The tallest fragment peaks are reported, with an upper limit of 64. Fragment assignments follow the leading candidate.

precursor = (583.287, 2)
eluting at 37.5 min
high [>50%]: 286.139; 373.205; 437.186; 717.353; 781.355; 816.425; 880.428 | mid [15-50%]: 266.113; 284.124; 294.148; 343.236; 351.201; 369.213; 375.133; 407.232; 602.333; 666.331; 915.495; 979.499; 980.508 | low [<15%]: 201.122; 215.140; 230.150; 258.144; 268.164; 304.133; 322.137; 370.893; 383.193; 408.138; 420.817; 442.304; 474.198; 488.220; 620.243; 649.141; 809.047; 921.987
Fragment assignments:
230.150,y2-CH4SO
258.144,a3
286.139,b3
294.148,y2
343.236,y3-CH4SO
375.133,int VDC[+57.0215]
407.232,y3
442.304,y4-CH4SO
474.198,int VVDC[+57.0215]
488.220,int DC[+57.0215]VI
602.333,y5-CH4SO
666.331,y5
781.355,y6
816.425,y7-CH4SO
880.428,y7
915.495,y8-CH4SO
979.499,y8
980.508,y8 isotope
Suggested sequence: GEVVDC[+57.0215]VIM[+15.9949]K [0.99]
Molecular formula: C48H84N12O17S2
Theoretical neutral mass: 1164.5519 Da
Share of listed intensity explained: 58%
Cleavages seen: 6 of 9
Protein: DAZ-associated protein 1 (DAZAP1, Q96EP5)
Protein positions: 34-43
Residues whose order the peaks leave open: G1-E2, C6-V7, M9-K10

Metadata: The biological source of the sample is Homo sapiens. Sample conditions: strain: HEK293T; material: cells; genotype: HER2 and HA-CB2R overexpression. Peptides were produced with trypsin as the protease. Mass spectrometer Q Exactive, fragmentation HCD.